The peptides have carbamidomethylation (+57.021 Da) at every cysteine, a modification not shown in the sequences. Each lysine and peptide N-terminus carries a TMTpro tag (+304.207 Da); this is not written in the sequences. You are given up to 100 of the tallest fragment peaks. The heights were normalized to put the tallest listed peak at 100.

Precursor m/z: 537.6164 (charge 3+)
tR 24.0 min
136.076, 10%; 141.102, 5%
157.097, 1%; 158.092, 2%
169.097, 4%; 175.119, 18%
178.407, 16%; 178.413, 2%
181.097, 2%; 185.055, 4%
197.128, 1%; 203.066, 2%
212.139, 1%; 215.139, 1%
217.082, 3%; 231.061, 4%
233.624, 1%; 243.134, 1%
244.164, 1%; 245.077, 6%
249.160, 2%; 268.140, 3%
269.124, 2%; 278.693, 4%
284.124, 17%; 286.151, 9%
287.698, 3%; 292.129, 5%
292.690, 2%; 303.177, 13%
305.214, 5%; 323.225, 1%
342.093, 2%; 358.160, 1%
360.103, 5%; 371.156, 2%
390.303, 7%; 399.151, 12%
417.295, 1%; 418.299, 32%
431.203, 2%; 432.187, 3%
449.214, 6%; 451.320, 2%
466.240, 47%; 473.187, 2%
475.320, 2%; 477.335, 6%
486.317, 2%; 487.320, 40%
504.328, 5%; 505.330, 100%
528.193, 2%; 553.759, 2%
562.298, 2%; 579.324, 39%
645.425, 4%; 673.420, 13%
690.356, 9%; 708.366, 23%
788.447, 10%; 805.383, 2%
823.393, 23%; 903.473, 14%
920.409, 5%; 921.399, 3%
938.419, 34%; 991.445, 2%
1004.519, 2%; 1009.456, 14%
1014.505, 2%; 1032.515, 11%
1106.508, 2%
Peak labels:
| m/z | ion |
|---|---|
| 136.076 | imm. Y |
| 141.102 | internal PA-CO |
| 158.092 | y1-NH3 |
| 169.097 | internal PA |
| 175.119 | y1 |
| 203.066 | internal DD-CO |
| 215.139 | internal EL-CO |
| 217.082 | internal DE-CO |
| 231.061 | internal DD |
| 233.624 | y3²⁺ |
| 243.134 | internal EL |
| 245.077 | internal DE |
| 284.124 | internal PAD |
| 286.151 | y2-NH3 |
| 292.129 | internal YQ |
| 303.177 | y2 |
| 305.214 | whole tag |
| 342.093 | internal DDE-H2O |
| 358.160 | internal DEL |
| 360.103 | internal DDE |
| 371.156 | internal SPAD |
| 390.303 | a1 |
| 399.151 | internal PADD |
| 418.299 | b1 |
| 449.214 | y3-NH3 |
| 466.240 | y3 |
| 473.187 | internal DDEL |
| 477.335 | a2 |
| 487.320 | b2-H2O |
| 505.330 | b2 |
| 528.193 | internal PADDE |
| 553.759 | y9²⁺ |
| 562.298 | y4-NH3 |
| 579.324 | y4 |
| 645.425 | a4 |
| 673.420 | b4 |
| 690.356 | y5-H2O |
| 708.366 | y5 |
| 788.447 | b5 |
| 805.383 | y6-H2O |
| 823.393 | y6 |
| 903.473 | b6 |
| 920.409 | y7-H2O |
| 921.399 | y7-NH3 |
| 938.419 | y7 |
| 991.445 | y8-H2O |
| 1004.519 | a7 |
| 1009.456 | y8 |
| 1014.505 | b7-H2O |
| 1032.515 | b7 |
| 1106.508 | y9 |
Proposed peptide: LSPADDELYQR
ID confidence: 0.99
Lower-ranked matches: n/a
PTMs: only the fixed ones
Mass error: +0.1 ppm
Share of listed intensity explained: 90%
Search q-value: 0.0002
Species: Homo sapiens
Order not fixed by the main ion series: none

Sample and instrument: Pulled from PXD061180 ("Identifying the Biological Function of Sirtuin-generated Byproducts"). Origin (species): Homo sapiens. Recorded for this sample: strain: HCT116; material: cell lysate; extract: soluble fraction after 48-58 °C heat gradient; multiplexed treatments: water control, O-acetyl-ADP-ribose, ADP-ribose, nicotinamide, NAD, AMP (1 mM each). Digestion was done with trypsin. The mass spectrometer used was Orbitrap Fusion Lumos, with HCD as the fragmentation method.